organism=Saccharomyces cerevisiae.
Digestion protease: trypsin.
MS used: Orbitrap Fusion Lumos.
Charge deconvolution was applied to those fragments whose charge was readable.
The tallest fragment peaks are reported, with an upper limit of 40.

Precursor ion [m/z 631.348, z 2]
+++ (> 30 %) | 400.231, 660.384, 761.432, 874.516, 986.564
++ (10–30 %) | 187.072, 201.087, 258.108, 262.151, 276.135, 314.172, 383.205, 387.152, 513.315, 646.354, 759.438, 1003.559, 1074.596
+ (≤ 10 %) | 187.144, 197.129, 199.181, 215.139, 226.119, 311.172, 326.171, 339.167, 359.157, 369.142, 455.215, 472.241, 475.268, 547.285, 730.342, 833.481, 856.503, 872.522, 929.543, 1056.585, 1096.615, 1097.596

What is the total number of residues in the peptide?
Residues: 12.

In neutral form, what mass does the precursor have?
1260.681 Da, i.e. (m/z − 1.00728) × 2.

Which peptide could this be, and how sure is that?
FQGGIIVAVDSR
Conf.: 0.99
Not ruled out: none

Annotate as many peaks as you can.
262.151 [y2]; 276.135 [b2]; 547.285 [y5]; 646.354 [y6]; 759.438 [y7]; 872.522 [y8]; 929.543 [y9]; 986.564 [y10]; 1096.615 [y11-H2O]; 1097.596 [y11-NH3]